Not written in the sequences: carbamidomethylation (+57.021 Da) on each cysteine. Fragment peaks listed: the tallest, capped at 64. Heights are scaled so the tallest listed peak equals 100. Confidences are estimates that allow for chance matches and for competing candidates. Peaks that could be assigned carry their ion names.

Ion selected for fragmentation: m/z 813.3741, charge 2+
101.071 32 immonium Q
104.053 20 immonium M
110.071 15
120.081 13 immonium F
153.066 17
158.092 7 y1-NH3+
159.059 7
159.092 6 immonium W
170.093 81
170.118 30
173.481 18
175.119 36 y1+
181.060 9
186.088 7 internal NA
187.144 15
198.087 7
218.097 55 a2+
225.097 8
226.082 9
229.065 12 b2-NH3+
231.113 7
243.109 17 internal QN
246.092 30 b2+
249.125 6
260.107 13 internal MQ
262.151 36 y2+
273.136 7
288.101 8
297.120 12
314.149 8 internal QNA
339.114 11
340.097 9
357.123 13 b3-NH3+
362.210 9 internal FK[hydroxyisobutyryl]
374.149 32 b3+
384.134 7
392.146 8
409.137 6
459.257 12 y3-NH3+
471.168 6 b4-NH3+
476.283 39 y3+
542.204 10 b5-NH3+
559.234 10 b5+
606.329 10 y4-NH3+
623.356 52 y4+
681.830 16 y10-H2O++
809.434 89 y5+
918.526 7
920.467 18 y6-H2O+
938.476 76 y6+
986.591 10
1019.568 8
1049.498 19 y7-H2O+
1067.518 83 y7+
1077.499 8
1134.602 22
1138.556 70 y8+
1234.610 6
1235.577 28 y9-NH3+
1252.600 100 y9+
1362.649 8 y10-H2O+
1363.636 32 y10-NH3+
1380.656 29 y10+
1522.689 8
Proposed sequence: NMQNAEEWFK[hydroxyisobutyryl]SR, 90%
Modified residues: hydroxyisobutyrylation on K10; Chemical formula: C70H104N20O23S; Calculated mass: 1624.7304 Da; Precursor error: +2.0 ppm; Explained intensity: 74%; Bonds covered: 10 of 11; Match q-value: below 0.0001; Source protein: Neurofilament light polypeptide (Nefl, P08551); Residues whose order the peaks leave open: N1-M2

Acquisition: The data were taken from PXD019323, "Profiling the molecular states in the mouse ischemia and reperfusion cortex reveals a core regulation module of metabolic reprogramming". Organism(s): Mus musculus. Enzyme: trypsin. Note that the data were acquired on Q Exactive Plus with HCD fragmentation.